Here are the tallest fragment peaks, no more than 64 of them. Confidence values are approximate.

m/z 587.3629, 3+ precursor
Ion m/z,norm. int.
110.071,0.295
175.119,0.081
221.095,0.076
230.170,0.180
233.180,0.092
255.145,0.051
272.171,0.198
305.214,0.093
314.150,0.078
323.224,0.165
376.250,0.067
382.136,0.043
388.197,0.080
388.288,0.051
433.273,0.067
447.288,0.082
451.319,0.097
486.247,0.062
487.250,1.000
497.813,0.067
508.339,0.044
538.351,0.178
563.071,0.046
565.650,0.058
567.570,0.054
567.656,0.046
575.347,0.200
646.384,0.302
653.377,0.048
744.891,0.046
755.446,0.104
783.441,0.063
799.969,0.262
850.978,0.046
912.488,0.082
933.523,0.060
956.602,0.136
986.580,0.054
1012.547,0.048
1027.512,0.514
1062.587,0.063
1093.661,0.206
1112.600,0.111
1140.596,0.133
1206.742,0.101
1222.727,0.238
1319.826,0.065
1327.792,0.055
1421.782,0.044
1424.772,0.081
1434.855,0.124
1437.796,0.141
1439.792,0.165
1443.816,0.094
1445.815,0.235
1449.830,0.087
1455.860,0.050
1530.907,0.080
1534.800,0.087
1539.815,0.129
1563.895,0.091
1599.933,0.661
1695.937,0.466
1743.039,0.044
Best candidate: [TMTpro]-QK[TMTpro]ELDSK[TMTpro], probability 0.90
Modifications: a TMTpro tag on the N-terminus, a TMTpro tag on K2 and a TMTpro tag on K7 | Bonds covered: 5 of 6 | Protein: Signal transducer and activator of transcription 1 (Stat1, P42225) | Protein positions: 139-145 | Observed mass: 1759.067 Da | Order not fixed by the main ion series: K2-E3
Ion assignments:
- tag ion, 305.214
- b1, 433.273
- y1, 451.319
- b3++, 497.813
- y2, 538.351
- b6-H2O++, 646.384
- y3, 653.377
- b5, 1222.727

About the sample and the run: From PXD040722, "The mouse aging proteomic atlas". Biological source: Mus musculus. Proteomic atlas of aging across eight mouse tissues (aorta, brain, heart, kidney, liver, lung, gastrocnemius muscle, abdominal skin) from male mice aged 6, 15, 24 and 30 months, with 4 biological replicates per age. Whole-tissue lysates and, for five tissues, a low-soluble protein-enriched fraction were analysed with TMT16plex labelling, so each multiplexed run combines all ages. Recorded for this sample: strain: C57BL/6J; genotype: wild type; mixed in run: ages 6, 15, 24 and 30 months. Peptides were produced with trypsin as the protease. MS/MS acquired on Orbitrap Fusion Lumos.